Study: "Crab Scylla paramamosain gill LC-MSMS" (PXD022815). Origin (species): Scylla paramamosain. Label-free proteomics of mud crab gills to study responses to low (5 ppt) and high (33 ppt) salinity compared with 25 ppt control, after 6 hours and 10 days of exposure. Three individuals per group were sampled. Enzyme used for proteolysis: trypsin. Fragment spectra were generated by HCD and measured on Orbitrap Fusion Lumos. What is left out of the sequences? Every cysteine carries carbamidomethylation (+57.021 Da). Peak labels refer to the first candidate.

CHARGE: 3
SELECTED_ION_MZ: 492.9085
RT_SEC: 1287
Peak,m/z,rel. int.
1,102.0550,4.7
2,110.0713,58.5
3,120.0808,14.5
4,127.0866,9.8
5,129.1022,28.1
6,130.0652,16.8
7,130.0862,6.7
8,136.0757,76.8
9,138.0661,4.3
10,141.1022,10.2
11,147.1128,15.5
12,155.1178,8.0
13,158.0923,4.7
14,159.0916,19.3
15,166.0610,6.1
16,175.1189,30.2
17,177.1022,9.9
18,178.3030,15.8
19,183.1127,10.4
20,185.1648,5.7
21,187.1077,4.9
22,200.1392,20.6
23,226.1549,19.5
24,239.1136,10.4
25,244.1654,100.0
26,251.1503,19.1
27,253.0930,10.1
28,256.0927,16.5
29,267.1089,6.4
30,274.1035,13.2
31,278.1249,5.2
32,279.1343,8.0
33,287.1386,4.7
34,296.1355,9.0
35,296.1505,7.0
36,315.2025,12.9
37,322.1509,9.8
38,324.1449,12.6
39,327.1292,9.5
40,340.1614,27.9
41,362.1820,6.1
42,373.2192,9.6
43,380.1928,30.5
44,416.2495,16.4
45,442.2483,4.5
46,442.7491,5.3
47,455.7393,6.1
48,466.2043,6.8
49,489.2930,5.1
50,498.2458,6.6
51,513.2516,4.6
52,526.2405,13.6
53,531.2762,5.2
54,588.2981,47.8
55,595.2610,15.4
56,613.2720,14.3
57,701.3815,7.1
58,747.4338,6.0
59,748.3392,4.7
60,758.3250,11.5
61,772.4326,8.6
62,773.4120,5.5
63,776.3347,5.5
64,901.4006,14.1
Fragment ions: {"110.0713": "immonium H", "129.1022": "y1-H2O", "130.0862": "y1-NH3", "136.0757": "immonium Y", "147.1128": "y1", "159.0916": "immonium W", "226.1549": "y2-H2O", "239.1136": "TH internal", "244.1654": "y2", "256.0927": "GDT-H2O internal", "274.1035": "GDT internal", "296.1505": "HW-CO internal", "315.2025": "y3", "322.1509": "b3-H2O", "324.1449": "HW internal", "340.1614": "b3", "416.2495": "y4", "498.2458": "a4", "526.2405": "b4", "531.2762": "y5", "588.2981": "y6", "595.2610": "b5-H2O", "613.2720": "b5", "701.3815": "y7", "748.3392": "a6", "758.3250": "b6-H2O", "776.3347": "b6"}
Possible identities:
#1 TTHWSYIGDTAPK (99%)
Mods: none
Formula: C67H97N17O21
Explained intensity: 62%
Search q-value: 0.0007
Organism: Scylla paramamosain
Measured neutral mass: 1475.704 Da
Stretches of unproven order: T1-H3